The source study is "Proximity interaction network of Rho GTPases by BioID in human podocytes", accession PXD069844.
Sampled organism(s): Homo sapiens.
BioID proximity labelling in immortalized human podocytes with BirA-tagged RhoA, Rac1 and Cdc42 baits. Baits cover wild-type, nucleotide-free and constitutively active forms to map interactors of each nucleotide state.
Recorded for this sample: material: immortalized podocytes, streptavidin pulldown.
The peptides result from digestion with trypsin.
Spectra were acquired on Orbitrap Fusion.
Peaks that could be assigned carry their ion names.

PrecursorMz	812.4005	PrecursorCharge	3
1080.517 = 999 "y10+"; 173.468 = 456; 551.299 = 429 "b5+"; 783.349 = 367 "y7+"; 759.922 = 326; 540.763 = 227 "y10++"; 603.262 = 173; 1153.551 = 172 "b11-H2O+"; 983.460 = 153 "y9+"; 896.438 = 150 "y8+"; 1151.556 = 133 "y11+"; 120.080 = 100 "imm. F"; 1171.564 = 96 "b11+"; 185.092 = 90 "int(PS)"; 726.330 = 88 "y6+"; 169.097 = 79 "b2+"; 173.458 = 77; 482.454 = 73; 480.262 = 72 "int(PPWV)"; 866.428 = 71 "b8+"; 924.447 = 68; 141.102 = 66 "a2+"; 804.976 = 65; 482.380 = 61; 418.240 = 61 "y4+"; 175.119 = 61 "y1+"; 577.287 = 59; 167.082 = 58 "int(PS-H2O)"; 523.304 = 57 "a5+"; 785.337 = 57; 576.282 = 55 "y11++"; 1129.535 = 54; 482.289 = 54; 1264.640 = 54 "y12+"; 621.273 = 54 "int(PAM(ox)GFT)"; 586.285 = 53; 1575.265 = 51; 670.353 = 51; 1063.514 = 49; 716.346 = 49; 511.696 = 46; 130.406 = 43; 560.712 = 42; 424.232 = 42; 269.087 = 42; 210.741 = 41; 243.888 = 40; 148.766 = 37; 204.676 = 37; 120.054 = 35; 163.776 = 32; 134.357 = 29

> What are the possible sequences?
APPWVPAM(ox)GFTLAPSLGC(cm)FVGSR
Est. probability: 99%
Other candidates: -

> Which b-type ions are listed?
b2, b5, b8 and b11.

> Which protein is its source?
Translocator protein (TSPO, P30536), residues 2 to 24.